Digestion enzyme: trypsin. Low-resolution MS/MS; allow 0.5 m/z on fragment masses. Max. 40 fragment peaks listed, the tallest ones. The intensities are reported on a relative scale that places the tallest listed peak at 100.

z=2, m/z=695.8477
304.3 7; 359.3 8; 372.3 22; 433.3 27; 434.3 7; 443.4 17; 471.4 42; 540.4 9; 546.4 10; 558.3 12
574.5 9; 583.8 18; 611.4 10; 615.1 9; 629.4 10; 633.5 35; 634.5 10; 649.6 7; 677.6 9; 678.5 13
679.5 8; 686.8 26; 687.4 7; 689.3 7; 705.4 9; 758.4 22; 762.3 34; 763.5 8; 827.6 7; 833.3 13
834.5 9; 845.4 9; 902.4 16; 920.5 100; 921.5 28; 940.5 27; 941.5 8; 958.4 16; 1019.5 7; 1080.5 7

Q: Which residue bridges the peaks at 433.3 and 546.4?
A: The gap is 113.1, which matches leucine or isoleucine (L/I), residue mass 113.1.

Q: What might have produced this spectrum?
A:
* (pyro)-QLFVSAESLEER, 0.99

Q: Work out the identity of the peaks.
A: 920.5 (y8), 471.4 (b4), 633.5 (y5), 762.3 (y6), 921.5 (y8 isotope), 433.3 (y3), 940.5 (b9-H2O), 686.8 (parent-H2O^2), 758.4 (b7), 372.3 (b3), 583.8 (y10^2), 958.4 (b9), 902.4 (y8-H2O), 833.3 (y7), 558.3 (b5), 634.5 (y5 isotope), 611.4 (b6-H2O), 629.4 (b6), 546.4 (y4), 845.4 (b8), 540.4 (b5-H2O), 763.5 (y6 isotope), 304.3 (y2), 434.3 (y3 isotope), 1019.5 (y9), 827.6 (b8-H2O)

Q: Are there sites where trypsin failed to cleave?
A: None present.

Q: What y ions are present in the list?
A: y2, y3, y4, y5, y6, y7, y8, y9 and y10.